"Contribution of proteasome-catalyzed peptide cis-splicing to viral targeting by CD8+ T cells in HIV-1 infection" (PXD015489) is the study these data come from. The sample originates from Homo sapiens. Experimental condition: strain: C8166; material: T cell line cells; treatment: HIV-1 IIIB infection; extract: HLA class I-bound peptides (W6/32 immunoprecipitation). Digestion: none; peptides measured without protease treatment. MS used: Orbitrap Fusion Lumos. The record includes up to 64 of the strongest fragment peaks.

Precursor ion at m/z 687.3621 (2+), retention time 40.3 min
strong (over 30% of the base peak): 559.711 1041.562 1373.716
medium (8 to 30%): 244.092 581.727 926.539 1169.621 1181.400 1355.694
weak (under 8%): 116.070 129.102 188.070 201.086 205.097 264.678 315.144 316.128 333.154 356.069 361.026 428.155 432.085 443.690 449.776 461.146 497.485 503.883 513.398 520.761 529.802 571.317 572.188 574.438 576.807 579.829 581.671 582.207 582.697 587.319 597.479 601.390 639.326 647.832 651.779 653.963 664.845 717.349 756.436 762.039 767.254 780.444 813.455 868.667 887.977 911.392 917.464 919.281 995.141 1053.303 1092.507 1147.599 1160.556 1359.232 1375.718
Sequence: AEKRSIAGIDQW
Confidence: almost certain
Alternative assignments: none
Mods: none; Molecular formula: C60H96N18O19; Theoretical neutral mass: 1372.7099 Da; Error: -0.2 ppm; Share of listed intensity explained: 47%; Bond coverage: 6 of 11; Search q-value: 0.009; Source protein: DNA repair protein complementing XP-C cells (XPC, Q01831); Organism: Homo sapiens; Neutral mass: 1372.710 Da
Annotation: precursor = 1373.72, b10 = 1041.56, b11 = 1169.62, b9 = 926.54, b8 = 813.46, b7 = 756.44, y10^2 = 587.32, y2-18 = 315.14, y2 = 333.15, b11-17^2 = 576.81, y2-17 = 316.13, y1 = 205.10, b2 = 201.09